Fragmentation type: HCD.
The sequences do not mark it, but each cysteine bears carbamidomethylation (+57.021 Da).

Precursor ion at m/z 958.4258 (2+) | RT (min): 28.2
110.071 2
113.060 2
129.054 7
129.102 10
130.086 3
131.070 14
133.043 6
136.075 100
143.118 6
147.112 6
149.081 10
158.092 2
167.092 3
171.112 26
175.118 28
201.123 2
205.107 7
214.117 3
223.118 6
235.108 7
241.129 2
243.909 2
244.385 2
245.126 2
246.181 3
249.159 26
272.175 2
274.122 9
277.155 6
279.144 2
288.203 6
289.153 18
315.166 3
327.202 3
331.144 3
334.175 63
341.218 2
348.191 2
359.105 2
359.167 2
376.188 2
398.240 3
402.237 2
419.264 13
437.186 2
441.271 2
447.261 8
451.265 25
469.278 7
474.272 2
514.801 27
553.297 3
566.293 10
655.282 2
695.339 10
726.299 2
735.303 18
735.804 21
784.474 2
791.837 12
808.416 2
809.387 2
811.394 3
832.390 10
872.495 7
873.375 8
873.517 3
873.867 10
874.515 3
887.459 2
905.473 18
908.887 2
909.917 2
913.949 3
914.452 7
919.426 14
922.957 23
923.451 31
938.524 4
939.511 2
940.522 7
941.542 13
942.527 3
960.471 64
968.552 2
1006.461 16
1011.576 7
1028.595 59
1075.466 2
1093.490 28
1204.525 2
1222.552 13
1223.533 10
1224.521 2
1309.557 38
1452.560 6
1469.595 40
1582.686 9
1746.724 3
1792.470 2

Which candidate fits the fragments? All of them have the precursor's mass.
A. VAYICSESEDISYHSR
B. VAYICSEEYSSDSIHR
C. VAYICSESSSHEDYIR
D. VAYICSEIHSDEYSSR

Choice C, VAYICSESSSHEDYIR.

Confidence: 99%
Peaks accounted for: 110.07 imm(H), 133.04 imm(C(cam)), 136.08 imm(Y), 143.12 a2, 158.09 y1-NH3, 171.11 b2, 175.12 y1, 235.11 int(AY), 249.16 int(YI-CO), 274.12 int(IC), 277.16 int(YI), 288.20 y2, 334.18 b3, 348.19 int(AYI), 419.26 a4, 437.19 int(YIC), 447.26 b4, 451.27 y3, 566.29 y4, 655.28 y11++, 695.34 y5, 726.30 y12-H2O++, 735.30 y12++, 735.80 y12++ 13C, 791.84 y13++, 832.39 y6, 873.38 y14++, 908.89 y15++, 919.43 y7, 1006.46 y8, 1075.47 y9-H2O, 1093.49 y9, 1204.53 y10-H2O, 1222.55 y10, 1309.56 y11, 1452.56 y12-NH3, 1469.60 y12, 1582.69 y13